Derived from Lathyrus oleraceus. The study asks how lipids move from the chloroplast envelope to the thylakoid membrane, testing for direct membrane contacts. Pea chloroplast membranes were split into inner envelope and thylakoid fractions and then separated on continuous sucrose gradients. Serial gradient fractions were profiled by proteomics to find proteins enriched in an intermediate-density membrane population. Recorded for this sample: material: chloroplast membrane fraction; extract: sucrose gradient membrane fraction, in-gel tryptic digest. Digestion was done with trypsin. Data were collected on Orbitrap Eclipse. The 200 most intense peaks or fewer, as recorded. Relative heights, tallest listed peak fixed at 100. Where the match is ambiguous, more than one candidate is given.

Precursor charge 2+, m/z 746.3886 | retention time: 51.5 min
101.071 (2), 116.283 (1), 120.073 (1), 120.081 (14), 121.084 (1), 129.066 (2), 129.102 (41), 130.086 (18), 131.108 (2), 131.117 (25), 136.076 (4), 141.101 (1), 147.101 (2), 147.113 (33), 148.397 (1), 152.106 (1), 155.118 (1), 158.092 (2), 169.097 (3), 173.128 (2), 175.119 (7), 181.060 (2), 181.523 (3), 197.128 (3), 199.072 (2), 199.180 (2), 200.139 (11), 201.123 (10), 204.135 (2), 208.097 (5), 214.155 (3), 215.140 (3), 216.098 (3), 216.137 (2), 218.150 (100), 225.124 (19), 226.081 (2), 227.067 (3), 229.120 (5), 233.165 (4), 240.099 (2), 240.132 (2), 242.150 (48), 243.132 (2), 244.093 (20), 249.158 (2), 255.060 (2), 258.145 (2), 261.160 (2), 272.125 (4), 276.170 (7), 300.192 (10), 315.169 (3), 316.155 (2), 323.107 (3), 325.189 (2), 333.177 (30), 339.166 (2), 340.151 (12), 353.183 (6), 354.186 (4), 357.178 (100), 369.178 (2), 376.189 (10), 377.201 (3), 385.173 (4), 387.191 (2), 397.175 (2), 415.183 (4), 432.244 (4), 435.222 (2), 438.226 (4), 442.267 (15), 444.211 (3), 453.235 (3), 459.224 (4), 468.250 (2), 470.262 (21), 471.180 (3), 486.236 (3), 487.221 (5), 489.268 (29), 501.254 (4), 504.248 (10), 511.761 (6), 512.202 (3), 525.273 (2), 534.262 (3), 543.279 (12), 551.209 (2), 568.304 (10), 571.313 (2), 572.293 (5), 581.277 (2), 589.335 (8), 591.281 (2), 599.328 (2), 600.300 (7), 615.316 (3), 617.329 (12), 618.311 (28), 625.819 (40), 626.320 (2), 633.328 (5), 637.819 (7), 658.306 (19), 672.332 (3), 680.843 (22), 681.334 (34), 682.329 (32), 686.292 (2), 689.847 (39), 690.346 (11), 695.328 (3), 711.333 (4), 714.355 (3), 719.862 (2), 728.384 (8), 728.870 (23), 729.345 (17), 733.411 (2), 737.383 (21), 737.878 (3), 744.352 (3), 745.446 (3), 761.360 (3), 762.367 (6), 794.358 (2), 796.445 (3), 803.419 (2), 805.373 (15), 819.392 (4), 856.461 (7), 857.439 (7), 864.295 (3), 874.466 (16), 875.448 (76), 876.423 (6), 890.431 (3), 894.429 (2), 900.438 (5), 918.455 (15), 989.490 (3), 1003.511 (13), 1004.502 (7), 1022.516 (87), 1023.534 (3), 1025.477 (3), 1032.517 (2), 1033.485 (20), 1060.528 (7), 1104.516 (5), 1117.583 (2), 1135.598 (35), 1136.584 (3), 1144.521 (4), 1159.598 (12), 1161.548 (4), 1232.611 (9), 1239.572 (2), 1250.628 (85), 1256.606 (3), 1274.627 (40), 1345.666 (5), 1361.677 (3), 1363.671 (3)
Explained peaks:
  101.071 imm(Q)
  120.081 imm(F)
  121.084 imm(F) 13C
  129.102 y1-H2O+
  130.086 y1-NH3+
  147.113 y1+
  200.139 y2-H2O+
  201.123 y2-NH3+
  214.155 a2+
  216.098 int. QD-CO
  218.150 y2+
  225.124 b2-NH3+
  229.120 int. DL
  233.165 int. LF-CO
  240.132 int. KE-H2O
  242.150 b2+
  244.093 int. QD
  258.145 int. KE
  261.160 int. LF
  272.125 int. GVD
  276.170 int. FK
  315.169 y3-H2O+
  316.155 y3-NH3+
  333.177 y3+
  339.166 b3-H2O+
  340.151 b3-NH3+
  357.178 b3+
  369.178 int. KEE-H2O
  376.189 int. DLF
  387.191 int. KEE
  415.183 int. EEGV
  432.244 y4+
  438.226 y8++
  442.267 a4+
  444.211 int. KEEG
  453.235 b4-NH3+
  470.262 b4+
  489.268 y5+
  504.248 int. QDLF
  511.761 y9++
  568.304 y10++
  589.335 a5+
  600.300 b5-NH3+
  617.329 b5+
  618.311 y6+
  625.819 y11++
  626.320 y11++ 13C
  637.819 b11++
  680.843 y12-H2O++
  681.334 y12-NH3++
  689.847 y12++
  690.346 y12++ 13C
  729.345 y7-H2O+
  737.383 prec-H2O++
  737.878 prec-H2O++ 13C
  856.461 b7-H2O+
  857.439 b7-NH3+
  874.466 b7+
  875.448 y8+
  1003.511 b8+
  1004.502 y9-H2O+
  1022.516 y9+
  1060.528 b9+
  1117.583 y10-H2O+
  1135.598 y10+
  1159.598 b10+
  1232.611 y11-H2O+
  1250.628 y11+
  1256.606 b11-H2O+
  1274.627 b11+
  1345.666 b12+
Peptide candidates:
1. LQDLFKEEGVDAK | firm, 99%
Mods: none | Formula: C66H106N16O23 | Calculated monoisotopic mass: 1490.7617 Da | Explained intensity: 75% | Cleavages seen: 11 of 12 | Protein: ribose-5-phosphate isomerase (KIW84_071680, A0A9D4VLC4) | Taxon: Pisum sativum | Order not fixed by the main ion series: K6-E7